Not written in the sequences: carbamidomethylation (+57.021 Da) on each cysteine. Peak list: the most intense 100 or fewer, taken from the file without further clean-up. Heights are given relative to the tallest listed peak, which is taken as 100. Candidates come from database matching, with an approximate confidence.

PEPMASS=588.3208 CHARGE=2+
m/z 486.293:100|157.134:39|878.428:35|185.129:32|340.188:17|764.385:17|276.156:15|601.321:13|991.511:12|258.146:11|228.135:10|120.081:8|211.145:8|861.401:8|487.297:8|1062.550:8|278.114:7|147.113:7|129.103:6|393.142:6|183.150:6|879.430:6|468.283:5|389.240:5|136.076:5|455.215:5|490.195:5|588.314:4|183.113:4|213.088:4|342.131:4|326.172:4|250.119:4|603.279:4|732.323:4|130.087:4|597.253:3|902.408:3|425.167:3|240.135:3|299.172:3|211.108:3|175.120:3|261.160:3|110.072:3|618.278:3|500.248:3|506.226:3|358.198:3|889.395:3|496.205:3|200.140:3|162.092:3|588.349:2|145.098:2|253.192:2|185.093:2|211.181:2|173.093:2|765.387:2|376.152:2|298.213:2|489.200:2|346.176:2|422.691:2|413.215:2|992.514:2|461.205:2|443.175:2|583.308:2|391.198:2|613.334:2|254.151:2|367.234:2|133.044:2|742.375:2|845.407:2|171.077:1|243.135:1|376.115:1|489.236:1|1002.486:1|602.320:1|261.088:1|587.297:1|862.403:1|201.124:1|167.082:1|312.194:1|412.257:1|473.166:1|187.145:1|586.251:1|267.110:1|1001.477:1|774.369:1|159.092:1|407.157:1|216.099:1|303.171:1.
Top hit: LAINYDPLEK (prob. 99%)
Modifications: none
Chemical formula: C54H86N12O17
Cleavages seen: 9 of 9
From protein: Myopalladin (MYPN, Q86TC9)
Order taken from the database: none
Marked peaks:
* 147.113 = y1
* 276.156 = y2
* 389.240 = y3
* 486.293 = y4
* 601.321 = y5
* 764.385 = y6
* 878.428 = y7
* 991.511 = y8
* 1062.550 = y9
* 185.129 = b2
* 298.213 = b3
* 412.257 = b4
* 129.103 = y1-H2O
* 130.087 = y1-NH3
* 258.146 = y2-H2O
* 468.283 = y4-H2O
* 583.308 = y5-H2O
* 861.401 = y7-NH3
* 157.134 = a2
* 183.150 = int. PL-CO
* 185.093 = int. DP-CO
* 200.140 = int. IN-CO
* 211.145 = int. PL
* 213.088 = int. DP
* 228.135 = int. IN
* 243.135 = int. LE
* 250.119 = int. NY-CO
* 278.114 = int. NY
* 299.172 = int. AIN
* 326.172 = int. DPL
* 340.188 = int. PLE
* 376.152 = int. YDP
* 391.198 = int. INY
* 393.142 = int. NYD
* 455.215 = int. DPLE
* 489.236 = int. YDPL
* 490.195 = int. NYDP
* 506.226 = int. INYD
* 136.076 = Y immonium
* 487.297 = y4 isotope
* 602.320 = y5 isotope
* 765.387 = y6 isotope
* 862.403 = y7-NH3 isotope
* 879.430 = y7 isotope
* 992.514 = y8 isotope

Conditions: The material is from Homo sapiens. Conditions of this sample: clinical group: histologically normal; time: adult; material: heart; extract: SDS-PAGE gel protein fractionation; method: gel fractionation, LTQ Orbitrap Elite; fraction: 01. The peptides come from proteins digested with trypsin. The experiment used HCD for fragmentation.